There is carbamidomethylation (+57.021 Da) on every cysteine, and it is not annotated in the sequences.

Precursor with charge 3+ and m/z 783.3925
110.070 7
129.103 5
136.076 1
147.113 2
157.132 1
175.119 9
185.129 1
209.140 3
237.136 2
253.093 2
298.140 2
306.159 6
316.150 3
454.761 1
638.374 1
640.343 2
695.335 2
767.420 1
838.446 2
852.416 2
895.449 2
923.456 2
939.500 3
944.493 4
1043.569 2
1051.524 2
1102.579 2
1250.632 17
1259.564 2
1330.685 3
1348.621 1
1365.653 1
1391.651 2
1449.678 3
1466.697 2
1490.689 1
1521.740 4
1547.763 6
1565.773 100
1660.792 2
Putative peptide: TAVRPDPDAVTDHDLGIHGYAK - high, 90%
Mods: none
Chemical formula: C102H158N30O34
Theoretical neutral mass: 2347.1557 Da
Error: -0.0 ppm
Explained intensity: 11%
Cleavages seen: 6 of 21
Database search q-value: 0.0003
Source protein: Copper-sensing transcriptional repressor CsoR (csoR, A0ABY3Z2Q6)
Protein positions: 25-46
Interpreted peaks:
| m/z | ion |
|---|---|
| 110.070 | immonium H |
| 129.103 | y1-H2O |
| 136.076 | immonium Y |
| 147.113 | y1 |
| 640.343 | b6 |
| 852.416 | b8 |
| 923.456 | b9 |
| 1490.689 | b14 |
| 1660.792 | b16 |

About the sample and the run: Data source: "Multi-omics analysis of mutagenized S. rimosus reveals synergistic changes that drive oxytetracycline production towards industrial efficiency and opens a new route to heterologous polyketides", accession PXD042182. The sample comes from Streptomyces rimosus subsp. rimosus. Sample conditions: material: cells. Cleaved with trypsin. MS/MS acquired on Q Exactive HF. Processing: isotope clusters collapsed and converted to charge 1; other peaks left as measured.